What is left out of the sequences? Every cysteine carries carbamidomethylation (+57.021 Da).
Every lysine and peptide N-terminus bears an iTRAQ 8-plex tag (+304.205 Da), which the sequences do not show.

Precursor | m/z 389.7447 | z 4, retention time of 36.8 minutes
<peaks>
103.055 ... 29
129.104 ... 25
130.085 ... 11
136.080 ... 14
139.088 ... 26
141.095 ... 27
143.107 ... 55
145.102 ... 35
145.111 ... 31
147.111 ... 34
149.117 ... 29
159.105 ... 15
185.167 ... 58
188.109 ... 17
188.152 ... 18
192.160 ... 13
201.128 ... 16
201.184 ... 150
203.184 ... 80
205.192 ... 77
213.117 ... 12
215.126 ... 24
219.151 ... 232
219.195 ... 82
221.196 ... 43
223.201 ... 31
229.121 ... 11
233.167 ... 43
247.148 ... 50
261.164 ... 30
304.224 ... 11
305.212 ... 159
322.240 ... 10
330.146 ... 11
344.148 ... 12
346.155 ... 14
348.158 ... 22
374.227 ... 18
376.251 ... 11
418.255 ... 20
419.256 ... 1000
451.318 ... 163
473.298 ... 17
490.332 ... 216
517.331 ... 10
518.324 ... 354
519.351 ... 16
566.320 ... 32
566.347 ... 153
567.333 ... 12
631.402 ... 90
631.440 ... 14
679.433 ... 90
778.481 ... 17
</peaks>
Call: NVIFVIDK [very strong, 99%]
PTMs: only the fixed ones
Explained intensity: 59%
Bond coverage: 7 of 7
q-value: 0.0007
Neutral mass: 1554.950 Da
Peak assignments: b1 419.256 | b2 518.324 | a2 490.332 | y1 451.318 | intact tag 305.212 | y2 566.347 | y3 679.433 | b3 631.402 | b4 778.481

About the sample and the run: Derived from Felis catus. Experimental condition: time: 7 days post-infection. Proteolysis: trypsin. The instrument was TripleTOF 5600.